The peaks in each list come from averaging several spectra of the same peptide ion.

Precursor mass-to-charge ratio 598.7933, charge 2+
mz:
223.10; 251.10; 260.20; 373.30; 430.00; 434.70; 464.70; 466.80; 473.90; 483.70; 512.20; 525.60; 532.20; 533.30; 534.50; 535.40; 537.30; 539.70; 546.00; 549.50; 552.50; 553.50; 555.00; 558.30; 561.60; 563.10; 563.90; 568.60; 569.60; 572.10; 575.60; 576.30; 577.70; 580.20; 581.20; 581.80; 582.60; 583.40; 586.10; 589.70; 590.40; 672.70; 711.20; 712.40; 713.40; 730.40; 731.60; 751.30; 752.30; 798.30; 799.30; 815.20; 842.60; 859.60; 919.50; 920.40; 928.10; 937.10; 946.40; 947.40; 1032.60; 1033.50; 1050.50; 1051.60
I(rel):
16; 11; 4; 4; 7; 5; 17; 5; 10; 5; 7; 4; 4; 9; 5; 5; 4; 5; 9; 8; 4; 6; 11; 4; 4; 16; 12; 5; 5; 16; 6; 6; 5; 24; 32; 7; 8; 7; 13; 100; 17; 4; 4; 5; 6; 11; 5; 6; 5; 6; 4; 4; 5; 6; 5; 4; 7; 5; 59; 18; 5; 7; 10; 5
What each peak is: {"260.20": "y2 +IK", "373.30": "y3 +I", "730.40": "y6 +NDQ", "946.40": "y8 +SE", "473.90": "y8 2+", "251.10": "b2 +SY", "581.20": "b5 +SEN", "1050.50": "b9", "712.40": "y6-H2O", "713.40": "y6-NH3", "464.70": "y8-H2O 2+", "1033.50": "b9-NH3", "223.10": "a2", "589.70": "precursor-H2O 2+", "731.60": "y6 M+1", "947.40": "y8 M+1", "1051.60": "b9 M+1"}
Rank 1: SYSENDQIIK, almost certain
Elemental formula: C51H81N13O20
Explained intensity: 49%
Cleavages seen: 6 of 9

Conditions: The material is from Schizosaccharomyces pombe. Ion dissociation was performed by CID. Low-resolution MS/MS; allow 0.5 m/z on fragment masses.